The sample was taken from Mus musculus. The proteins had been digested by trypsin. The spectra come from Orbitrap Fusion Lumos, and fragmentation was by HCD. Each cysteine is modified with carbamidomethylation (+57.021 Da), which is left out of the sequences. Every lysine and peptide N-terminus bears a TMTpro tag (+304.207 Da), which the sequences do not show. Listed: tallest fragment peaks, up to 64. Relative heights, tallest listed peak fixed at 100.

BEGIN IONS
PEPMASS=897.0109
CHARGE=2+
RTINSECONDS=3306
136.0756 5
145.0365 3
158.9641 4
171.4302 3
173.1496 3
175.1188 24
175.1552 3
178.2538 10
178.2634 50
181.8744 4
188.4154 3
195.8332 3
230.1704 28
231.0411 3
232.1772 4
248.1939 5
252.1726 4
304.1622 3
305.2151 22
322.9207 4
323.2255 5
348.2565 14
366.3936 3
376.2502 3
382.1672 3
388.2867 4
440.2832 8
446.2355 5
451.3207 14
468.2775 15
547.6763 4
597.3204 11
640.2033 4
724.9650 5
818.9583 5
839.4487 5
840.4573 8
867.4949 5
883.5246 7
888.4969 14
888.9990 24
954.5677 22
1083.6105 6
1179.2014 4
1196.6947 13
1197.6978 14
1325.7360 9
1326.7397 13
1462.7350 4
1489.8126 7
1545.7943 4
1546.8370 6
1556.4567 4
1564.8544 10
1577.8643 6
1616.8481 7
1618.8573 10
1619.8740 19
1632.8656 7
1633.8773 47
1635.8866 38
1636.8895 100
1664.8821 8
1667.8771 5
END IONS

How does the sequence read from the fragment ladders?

Neutral mass 1792.007 Da (precursor m/z 897.0109, 2+).

From the C-terminus, the y series, with water plus one proton (19.018) as its origin:
y1 175.1188: +156.1010 = R
y2 304.1622: +129.0434 = E
y4 883.5246: +579.3624 = a gap that fits F + K(+304.21) (order open)
y5 954.5677: +71.0431 = A
y6 1083.6105: +129.0428 = E
y7 1196.6947: +113.0842 = L/I
y8 1325.7360: +129.0413 = E
Interval from the last y ion to the full peptide (MH+): 467.28 = Y with the terminal +304.21

The b series is read from the N-terminus and starts from a proton (1.007):
b1 468.2775: +467.2702 = Y with the terminal +304.21
b2 597.3204: +129.0429 = E
b4 839.4487: +242.1283 = a gap that fits E + L/I (order open)

What the steps support is YELEA<gap 579.3624>ER; they leave the rest open. Read L as L or I.

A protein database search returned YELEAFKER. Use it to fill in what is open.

Gap 579.3624 -> FK[TMTpro] (579.371)
Calculated mass 1792.002 Da; observed 1792.007 Da.

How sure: near certain, 99%
Fragment assignments: precursor-17^2 13C = 888.9990; y1 = 175.1188; y5 = 954.5677; whole tag = 305.2151; b1 = 468.2775; y7 13C = 1197.6978; precursor-17^2 = 888.4969; y8 13C = 1326.7397; y7 = 1196.6947; b2 = 597.3204; y8 = 1325.7360; a1 = 440.2832; y4 = 883.5246; y6 = 1083.6105; immonium Y = 136.0756; b4 = 839.4487; y2 = 304.1622